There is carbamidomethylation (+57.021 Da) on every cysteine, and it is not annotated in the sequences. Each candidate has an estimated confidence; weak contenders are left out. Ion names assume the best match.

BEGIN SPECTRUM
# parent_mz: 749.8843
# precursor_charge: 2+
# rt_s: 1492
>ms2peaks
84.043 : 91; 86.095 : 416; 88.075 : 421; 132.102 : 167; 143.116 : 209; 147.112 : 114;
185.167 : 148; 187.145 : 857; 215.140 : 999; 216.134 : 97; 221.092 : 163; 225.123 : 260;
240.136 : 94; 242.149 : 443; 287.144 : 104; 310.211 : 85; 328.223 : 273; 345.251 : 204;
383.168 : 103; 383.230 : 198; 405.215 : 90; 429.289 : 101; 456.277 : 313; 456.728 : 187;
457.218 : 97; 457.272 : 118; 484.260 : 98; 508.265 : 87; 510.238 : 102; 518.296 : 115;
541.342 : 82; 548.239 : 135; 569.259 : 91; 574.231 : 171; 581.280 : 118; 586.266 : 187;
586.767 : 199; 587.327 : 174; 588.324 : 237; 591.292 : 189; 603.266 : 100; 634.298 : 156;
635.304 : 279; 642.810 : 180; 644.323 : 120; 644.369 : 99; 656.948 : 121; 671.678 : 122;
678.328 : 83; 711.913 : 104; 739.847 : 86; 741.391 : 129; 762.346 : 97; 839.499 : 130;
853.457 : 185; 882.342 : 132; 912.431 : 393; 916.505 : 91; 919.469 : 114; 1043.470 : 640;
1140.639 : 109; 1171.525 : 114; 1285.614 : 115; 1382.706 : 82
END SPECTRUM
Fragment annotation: y1 +K at 147.11, y4 +MMT at 510.24, y5 +A at 581.28, y8 +YPA at 912.43, y8^2 at 456.73, y9 +M at 1043.47, y10 +Q at 1171.53, y10^2 at 586.27, y11^2 +L at 642.81, b2 +TL at 215.14, b3 +L at 328.22, b4 +Q at 456.28, b5 +M at 587.33, y6-H2O at 634.30, b3-H2O at 310.21, a2 at 187.15, int LQ at 242.15, int PAAMMT at 603.27, imm. Q-NH3 at 84.04, imm. L/I at 86.10, y10^2 M+1 at 586.77
Possible peptides:
1) TLLQMYPAAMMTK (probable, 90%)
Chemical formula: C66H111N15O18S3
Calculated mass: 1497.7394 Da
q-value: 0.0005
Observed mass: 1497.754 Da
Residues whose order the peaks leave open: T1-L2, Y6-A8, M10-T12

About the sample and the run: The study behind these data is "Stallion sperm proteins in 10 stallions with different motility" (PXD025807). Organism of origin: Equus caballus. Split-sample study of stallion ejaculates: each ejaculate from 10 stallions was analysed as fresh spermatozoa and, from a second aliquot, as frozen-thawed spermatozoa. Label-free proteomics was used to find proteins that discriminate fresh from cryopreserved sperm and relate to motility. Digestion of the proteins employed trypsin. Fragmentation: CID.